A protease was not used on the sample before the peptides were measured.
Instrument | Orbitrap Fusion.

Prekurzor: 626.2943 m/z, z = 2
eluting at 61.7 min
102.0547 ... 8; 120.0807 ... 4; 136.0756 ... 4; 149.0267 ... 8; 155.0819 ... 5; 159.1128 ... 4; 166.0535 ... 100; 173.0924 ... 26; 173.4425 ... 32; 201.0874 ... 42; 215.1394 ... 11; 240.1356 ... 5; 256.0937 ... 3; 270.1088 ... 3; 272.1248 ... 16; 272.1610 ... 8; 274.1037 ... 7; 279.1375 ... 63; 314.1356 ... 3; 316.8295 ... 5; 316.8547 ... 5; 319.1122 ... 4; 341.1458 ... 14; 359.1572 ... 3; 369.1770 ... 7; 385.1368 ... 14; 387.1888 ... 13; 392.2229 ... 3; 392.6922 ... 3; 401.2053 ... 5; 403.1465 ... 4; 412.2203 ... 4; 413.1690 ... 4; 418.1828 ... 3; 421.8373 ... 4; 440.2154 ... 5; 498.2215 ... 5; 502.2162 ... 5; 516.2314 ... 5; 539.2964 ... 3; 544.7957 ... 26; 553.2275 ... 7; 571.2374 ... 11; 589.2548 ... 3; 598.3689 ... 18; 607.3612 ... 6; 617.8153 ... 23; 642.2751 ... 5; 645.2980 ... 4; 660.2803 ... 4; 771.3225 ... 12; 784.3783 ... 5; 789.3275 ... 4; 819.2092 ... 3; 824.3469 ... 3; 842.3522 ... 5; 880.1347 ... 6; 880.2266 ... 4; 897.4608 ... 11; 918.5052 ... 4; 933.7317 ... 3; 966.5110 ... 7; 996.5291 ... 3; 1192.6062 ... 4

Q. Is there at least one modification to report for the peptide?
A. Yes, the peptide bears oxidation on M12.

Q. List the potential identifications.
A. AEASVEDSALLM(ox)
ID confidence: 99%

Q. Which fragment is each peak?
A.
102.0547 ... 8 immonium E; 120.0807 ... 4 unknown; 136.0756 ... 4 unknown; 149.0267 ... 8 unknown; 155.0819 ... 5 unknown; 159.1128 ... 4 unknown; 166.0535 ... 100 y1; 173.0924 ... 26 a2; 173.4425 ... 32 unknown; 201.0874 ... 42 b2; 215.1394 ... 11 y2-CH4SO; 240.1356 ... 5 unknown; 256.0937 ... 3 DSA-H2O internal; 270.1088 ... 3 unknown; 272.1248 ... 16 b3; 272.1610 ... 8 SAL internal; 274.1037 ... 7 DSA internal; 279.1375 ... 63 y2; 314.1356 ... 3 unknown; 316.8295 ... 5 unknown; 316.8547 ... 5 unknown; 319.1122 ... 4 unknown; 341.1458 ... 14 b4-H2O; 359.1572 ... 3 b4; 369.1770 ... 7 unknown; 385.1368 ... 14 unknown; 387.1888 ... 13 EASV internal; 392.2229 ... 3 y3; 392.6922 ... 3 unknown; 401.2053 ... 5 unknown; 403.1465 ... 4 EDSA internal; 412.2203 ... 4 unknown; 413.1690 ... 4 unknown; 418.1828 ... 3 unknown; 421.8373 ... 4 unknown; 440.2154 ... 5 b5-H2O; 498.2215 ... 5 unknown; 502.2162 ... 5 unknown; 516.2314 ... 5 unknown; 539.2964 ... 3 unknown; 544.7957 ... 26 unknown; 553.2275 ... 7 unknown; 571.2374 ... 11 unknown; 589.2548 ... 3 unknown; 598.3689 ... 18 unknown; 607.3612 ... 6 unknown; 617.8153 ... 23 unknown; 642.2751 ... 5 unknown; 645.2980 ... 4 unknown; 660.2803 ... 4 unknown; 771.3225 ... 12 b8-H2O; 784.3783 ... 5 unknown; 789.3275 ... 4 b8; 819.2092 ... 3 unknown; 824.3469 ... 3 unknown; 842.3522 ... 5 b9-H2O; 880.1347 ... 6 unknown; 880.2266 ... 4 unknown; 897.4608 ... 11 unknown; 918.5052 ... 4 unknown; 933.7317 ... 3 unknown; 966.5110 ... 7 unknown; 996.5291 ... 3 unknown; 1192.6062 ... 4 unknown